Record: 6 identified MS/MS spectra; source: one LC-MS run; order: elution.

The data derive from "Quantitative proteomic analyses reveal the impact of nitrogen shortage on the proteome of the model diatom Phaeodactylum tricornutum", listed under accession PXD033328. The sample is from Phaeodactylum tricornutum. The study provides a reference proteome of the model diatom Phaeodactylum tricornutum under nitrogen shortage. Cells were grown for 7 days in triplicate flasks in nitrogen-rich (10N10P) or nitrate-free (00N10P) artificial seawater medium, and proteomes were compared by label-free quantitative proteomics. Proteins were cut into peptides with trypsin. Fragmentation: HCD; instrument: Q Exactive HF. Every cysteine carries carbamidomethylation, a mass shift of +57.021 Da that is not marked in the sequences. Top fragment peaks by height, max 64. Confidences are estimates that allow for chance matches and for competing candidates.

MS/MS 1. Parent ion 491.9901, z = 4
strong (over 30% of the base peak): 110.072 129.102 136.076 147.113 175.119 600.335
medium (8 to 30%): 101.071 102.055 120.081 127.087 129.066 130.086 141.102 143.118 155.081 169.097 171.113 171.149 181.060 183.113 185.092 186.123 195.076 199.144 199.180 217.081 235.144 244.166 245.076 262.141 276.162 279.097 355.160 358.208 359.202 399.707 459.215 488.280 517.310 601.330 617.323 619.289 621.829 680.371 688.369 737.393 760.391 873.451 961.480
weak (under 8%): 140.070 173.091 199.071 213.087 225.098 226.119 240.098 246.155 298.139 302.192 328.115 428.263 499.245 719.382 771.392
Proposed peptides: {"VYDETDPAISHHPEQVK": "fairly high"}
Modified residues: none
Ion assignments: immonium Q = 101.071, immonium E = 102.055, immonium H = 110.072, y1-18 = 129.102, y1-17 = 130.086, immonium Y = 136.076, y1 = 147.113, a2 = 235.144, int. PEQ = 355.160, y5 = 600.335, y11^2+ = 621.829, y6-18 = 719.382, y6 = 737.393, y8 = 961.480

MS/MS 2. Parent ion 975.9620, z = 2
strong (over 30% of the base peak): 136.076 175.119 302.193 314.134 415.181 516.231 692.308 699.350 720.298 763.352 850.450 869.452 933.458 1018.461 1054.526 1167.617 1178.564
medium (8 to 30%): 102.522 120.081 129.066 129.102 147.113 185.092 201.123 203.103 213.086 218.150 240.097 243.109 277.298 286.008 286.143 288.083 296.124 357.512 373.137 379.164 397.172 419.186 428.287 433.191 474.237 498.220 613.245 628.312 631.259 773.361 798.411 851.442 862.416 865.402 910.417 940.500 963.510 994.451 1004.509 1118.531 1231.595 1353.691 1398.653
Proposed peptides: {"[Acetyl]-STTTTDALNAAVAAM[Oxidation]NQGR": "high"}
Modified residues: acetylation on the N-terminus and oxidation on M15
Ion assignments: y1 = 175.119, a2 = 203.103, b2-18 = 213.086, b3-18 = 314.134, b4-18 = 415.181, b4 = 433.191, y4 = 474.237, b5-18 = 516.231, y6-64 = 628.312, b6-18 = 631.259, y6 = 692.308, y7-64 = 699.350, b7 = 720.298, y7 = 763.352, y8 = 862.416, y9-64 = 869.452, y9 = 933.458, y10 = 1004.509, b10 = 1018.461, y11 = 1118.531, y12-64 = 1167.617, y12 = 1231.595

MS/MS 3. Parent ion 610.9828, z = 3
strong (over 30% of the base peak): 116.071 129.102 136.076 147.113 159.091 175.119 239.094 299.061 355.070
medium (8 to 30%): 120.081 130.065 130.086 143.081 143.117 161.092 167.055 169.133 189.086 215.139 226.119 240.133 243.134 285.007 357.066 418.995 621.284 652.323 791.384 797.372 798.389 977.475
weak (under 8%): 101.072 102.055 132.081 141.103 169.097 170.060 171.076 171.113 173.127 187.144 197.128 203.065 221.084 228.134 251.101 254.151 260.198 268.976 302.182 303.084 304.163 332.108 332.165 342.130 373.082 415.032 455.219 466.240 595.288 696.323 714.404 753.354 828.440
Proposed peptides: {"STSDELEKLNPDELIK": "fairly high"}
Modified residues: none
Ion assignments: immonium E = 102.055, y1-18 = 129.102, y1-17 = 130.086, y1 = 147.113, a2 = 161.092, b2-18 = 171.076, y3^2+ = 187.144, b2 = 189.086, y2 = 260.198, y6 = 714.404, y7 = 828.440

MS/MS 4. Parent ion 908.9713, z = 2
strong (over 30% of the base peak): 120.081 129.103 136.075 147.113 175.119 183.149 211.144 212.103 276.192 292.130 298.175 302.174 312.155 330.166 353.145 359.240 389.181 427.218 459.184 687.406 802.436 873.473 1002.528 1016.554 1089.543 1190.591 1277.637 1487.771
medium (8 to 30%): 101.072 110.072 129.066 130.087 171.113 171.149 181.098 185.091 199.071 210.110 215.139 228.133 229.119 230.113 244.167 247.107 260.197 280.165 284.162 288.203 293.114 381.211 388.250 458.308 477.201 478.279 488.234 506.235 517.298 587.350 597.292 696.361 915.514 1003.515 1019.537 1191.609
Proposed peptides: {"[Acetyl]-SSLPLSTSEASQEVAIR": "high"}
Modified residues: acetylation on the N-terminus
Ion assignments: immonium Q = 101.072, y1 = 175.119, b2-18 = 199.071, int. SLP-18 = 280.165, y2 = 288.203, int. SLP = 298.175, a3 = 302.174, b3-18 = 312.155, b3 = 330.166, y3 = 359.240, b4 = 427.218, y4 = 458.308, y5 = 587.350, y7 = 802.436, y8 = 873.473, y9 = 1002.528, y10 = 1089.543, y11 = 1190.591, y12 = 1277.637, y14 = 1487.771

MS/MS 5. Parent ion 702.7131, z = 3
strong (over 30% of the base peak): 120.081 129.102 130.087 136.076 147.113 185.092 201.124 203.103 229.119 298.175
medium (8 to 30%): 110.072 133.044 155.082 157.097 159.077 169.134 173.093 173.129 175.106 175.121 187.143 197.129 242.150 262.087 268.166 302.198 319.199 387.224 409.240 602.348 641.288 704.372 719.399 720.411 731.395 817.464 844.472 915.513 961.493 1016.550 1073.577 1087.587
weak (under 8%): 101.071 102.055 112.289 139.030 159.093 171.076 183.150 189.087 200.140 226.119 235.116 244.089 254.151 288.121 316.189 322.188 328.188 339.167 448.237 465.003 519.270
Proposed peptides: {"DIVNAPHNVLNSLSLAETAK": "fairly high"}
Modified residues: none
Ion assignments: immonium E = 102.055, immonium H = 110.072, y1-18 = 129.102, y1-17 = 130.087, y1 = 147.113, y2-18 = 200.140, a2 = 201.124, b2 = 229.119, y3 = 319.199, b3 = 328.188, y4 = 448.237, y7 = 719.399, b10 = 1073.577
Further peaks fit a co-eluting peptide: TTIATALEDQLVK (2+, m/z 701.89): b2 = 203.103, b3 = 316.189, b4 = 387.224, y5 = 602.348, y6 = 731.395, y8 = 915.513

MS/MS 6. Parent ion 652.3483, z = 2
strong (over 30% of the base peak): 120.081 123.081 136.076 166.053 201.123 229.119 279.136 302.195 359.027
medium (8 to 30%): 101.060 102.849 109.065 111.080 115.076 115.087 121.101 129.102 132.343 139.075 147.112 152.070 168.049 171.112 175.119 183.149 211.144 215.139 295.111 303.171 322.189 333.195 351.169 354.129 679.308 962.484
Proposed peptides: {"DLIGLIGSDSWK": "fairly high"}
Modified residues: none
Ion assignments: y1-18 = 129.102, y1 = 147.112, a2 = 201.123, b2 = 229.119, y2 = 333.195, y6 = 679.308, y9 = 962.484